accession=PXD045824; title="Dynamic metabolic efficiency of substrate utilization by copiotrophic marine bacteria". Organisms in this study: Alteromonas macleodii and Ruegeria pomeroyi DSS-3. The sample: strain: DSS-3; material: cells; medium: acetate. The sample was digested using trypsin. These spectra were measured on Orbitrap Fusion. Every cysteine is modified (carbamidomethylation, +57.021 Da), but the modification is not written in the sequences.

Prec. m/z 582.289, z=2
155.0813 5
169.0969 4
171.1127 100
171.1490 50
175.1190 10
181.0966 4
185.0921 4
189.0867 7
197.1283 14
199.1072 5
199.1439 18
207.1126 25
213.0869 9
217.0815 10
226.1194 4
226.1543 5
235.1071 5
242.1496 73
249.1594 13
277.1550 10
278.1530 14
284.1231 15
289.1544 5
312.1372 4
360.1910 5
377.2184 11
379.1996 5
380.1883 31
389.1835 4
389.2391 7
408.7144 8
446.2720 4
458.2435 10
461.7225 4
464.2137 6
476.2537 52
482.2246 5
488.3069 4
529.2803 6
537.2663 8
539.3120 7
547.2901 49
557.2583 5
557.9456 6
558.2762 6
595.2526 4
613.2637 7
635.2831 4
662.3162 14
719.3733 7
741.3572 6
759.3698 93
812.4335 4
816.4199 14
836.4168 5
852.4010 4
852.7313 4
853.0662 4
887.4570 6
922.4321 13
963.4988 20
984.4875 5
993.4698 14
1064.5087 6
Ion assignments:
b2 171.1127
y7 759.3698
b3 242.1496
y4 476.2537
y5 547.2901
y7++ 380.1883
int. AY-CO 207.1126
int. PDA 284.1231
y2 278.1530
y9 993.4698
y6 662.3162
y8 922.4321
y4-H2O 458.2435
int. PD 213.0869
int. PDAPTM 613.2637
y7-H2O 741.3572
y5-H2O 529.2803
y10 1064.5087
int. PDAPT 482.2246
int. AY 235.1071
y3 379.1996
int. PT 199.1072
int. PT-H2O 181.0966
int. PD-CO 185.0921
int. AP 169.0969
y8++ 461.7225
Proposed sequence: VAAYPDAPTMK
Match probability: 99%
Modifications: none
Chemical formula: C52H82N12O16S
Share of listed intensity explained: 64%
Backbone bonds with an ion: 9 of 10
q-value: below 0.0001
Protein match: Bordetella uptake gene family protein (SPO0186, Q5LWY4)
Location: 234-244
Taxon: Ruegeria pomeroyi
Observed mass: 1162.563 Da